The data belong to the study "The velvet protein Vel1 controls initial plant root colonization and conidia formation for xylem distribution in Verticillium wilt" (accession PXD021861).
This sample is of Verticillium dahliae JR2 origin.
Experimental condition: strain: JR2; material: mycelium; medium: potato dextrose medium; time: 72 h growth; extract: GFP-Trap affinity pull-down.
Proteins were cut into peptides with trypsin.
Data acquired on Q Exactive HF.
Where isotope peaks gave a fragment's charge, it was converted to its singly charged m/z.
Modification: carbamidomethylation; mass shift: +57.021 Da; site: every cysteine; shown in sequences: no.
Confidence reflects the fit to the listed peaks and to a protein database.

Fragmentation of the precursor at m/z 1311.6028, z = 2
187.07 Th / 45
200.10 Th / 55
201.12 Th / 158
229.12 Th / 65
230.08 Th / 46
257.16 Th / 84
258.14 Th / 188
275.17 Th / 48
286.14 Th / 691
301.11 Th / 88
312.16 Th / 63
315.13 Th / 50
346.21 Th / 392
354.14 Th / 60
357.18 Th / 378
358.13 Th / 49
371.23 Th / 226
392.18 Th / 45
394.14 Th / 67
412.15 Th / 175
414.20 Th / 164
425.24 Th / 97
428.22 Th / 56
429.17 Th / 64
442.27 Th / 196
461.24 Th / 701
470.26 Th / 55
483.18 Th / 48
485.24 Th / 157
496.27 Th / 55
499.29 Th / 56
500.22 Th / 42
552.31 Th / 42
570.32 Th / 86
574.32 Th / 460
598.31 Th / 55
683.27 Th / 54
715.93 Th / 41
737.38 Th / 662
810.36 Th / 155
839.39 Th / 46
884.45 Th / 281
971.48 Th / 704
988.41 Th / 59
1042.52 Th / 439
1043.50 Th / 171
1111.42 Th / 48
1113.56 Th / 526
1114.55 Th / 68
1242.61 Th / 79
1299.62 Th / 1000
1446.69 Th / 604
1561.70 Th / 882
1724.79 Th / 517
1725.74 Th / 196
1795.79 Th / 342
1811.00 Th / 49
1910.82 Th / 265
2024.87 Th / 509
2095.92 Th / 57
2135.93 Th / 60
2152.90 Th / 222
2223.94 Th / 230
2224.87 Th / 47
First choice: GLDIAGANDAYDFGEAASFYIDAQK, firm
PTMs: none | Elemental formula: C117H168N28O41 | Calculated monoisotopic mass: 2621.1922 Da | Error: -0.4 ppm | Share of listed intensity explained: 82% | Backbone bonds with an ion: 20 of 24 | Observed mass: 2621.191 Da | Order not shown by the fragments: G1-D3, I4-A5, Q24-K25
Annotated peaks: 1299.62: y(12), 1561.70: y(14), 971.48: y(8), 461.24: y(4), 286.14: b(3), 737.38: y(6), 1446.69: y(13), 1113.56: y(10), 1724.79: y(15), 2024.87: y(18), 574.32: y(5), 1042.52: y(9), 346.21: y(3), 357.18: int. DIAG, 1795.79: y(16), 884.45: y(7), 1910.82: y(17), 442.27: a(5), 258.14: a(3), 201.12: int. LD-CO, 810.36: b(9)-NH3, 301.11: int. AND, 570.32: a(7), 257.16: y(2)-H2O, 1242.61: y(11), 229.12: int. LD, 2135.93: y(20)-NH3, 2095.92: y(19), 428.22: int. IDAQ, 598.31: b(7), 200.10: int. AQ, 470.26: b(5), 315.13: int. DAQ, 358.13: int. GAND, 483.18: int. YDFG, 275.17: y(2), 230.08: int. ND, 392.18: int. YID, 187.07: int. DA